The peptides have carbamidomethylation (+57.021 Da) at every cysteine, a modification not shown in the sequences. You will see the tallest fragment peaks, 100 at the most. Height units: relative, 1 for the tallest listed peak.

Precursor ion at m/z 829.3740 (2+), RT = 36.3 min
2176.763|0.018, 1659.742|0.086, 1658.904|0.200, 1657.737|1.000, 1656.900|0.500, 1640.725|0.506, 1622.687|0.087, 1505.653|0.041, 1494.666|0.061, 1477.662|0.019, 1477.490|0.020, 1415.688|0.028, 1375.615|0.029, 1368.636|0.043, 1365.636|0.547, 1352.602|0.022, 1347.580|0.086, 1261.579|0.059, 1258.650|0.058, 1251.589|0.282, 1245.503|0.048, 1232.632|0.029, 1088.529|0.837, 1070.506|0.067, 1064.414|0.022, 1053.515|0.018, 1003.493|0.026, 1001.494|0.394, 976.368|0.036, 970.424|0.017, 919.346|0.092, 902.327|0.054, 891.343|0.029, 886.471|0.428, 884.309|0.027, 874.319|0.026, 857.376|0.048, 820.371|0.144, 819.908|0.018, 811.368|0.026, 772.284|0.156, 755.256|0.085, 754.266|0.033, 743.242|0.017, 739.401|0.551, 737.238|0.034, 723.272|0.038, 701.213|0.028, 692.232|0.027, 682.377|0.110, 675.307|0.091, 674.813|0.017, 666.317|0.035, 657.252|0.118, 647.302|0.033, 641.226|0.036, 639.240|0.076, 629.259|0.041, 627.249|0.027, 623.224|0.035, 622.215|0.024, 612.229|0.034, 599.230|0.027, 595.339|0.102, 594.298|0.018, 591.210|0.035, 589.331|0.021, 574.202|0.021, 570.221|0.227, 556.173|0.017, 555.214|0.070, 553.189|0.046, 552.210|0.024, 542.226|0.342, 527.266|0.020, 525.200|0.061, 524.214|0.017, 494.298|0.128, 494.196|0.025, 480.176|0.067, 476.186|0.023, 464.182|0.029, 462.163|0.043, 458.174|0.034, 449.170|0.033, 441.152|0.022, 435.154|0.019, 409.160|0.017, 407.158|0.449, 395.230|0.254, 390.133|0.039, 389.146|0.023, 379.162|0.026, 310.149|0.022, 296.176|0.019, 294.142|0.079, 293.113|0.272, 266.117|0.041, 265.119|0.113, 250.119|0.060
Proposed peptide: YENYSDFGSTVTFK (99%)
Modified residues: none
Formula: C76H104N16O26
Monoisotopic mass: 1656.7308 Da
Error: +1.6 ppm
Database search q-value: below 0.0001
Measured neutral mass: 1656.733 Da
Order not fixed by the main ion series: T12-K14
Peak annotations: 265.119 -> a2, 293.113 -> b2, 379.162 -> a3, 389.146 -> b3-H2O, 390.133 -> b3-NH3, 395.230 -> y3, 407.158 -> b3, 480.176 -> internal NYSD, 494.298 -> y4, 542.226 -> a4, 552.210 -> b4-H2O, 553.189 -> b4-NH3, 570.221 -> b4, 595.339 -> y5, 629.259 -> a5, 639.240 -> b5-H2O, 657.252 -> b5, 674.813 -> y12-NH3++, 682.377 -> y6, 739.401 -> y7, 754.266 -> b6-H2O, 755.256 -> b6-NH3, 772.284 -> b6, 820.371 -> parent-H2O++, 886.471 -> y8, 902.327 -> b7-NH3, 919.346 -> b7, 976.368 -> b8, 1001.494 -> y9, 1070.506 -> y10-H2O, 1088.529 -> y10, 1245.503 -> b11-H2O, 1251.589 -> y11, 1365.636 -> y12, 1477.662 -> y13-NH3, 1494.666 -> y13, 1657.737 -> parent

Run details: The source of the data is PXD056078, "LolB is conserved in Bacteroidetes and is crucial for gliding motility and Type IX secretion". The sample under study is from Flavobacterium johnsoniae. Digestion protease: trypsin. MS used: timsTOF Pro.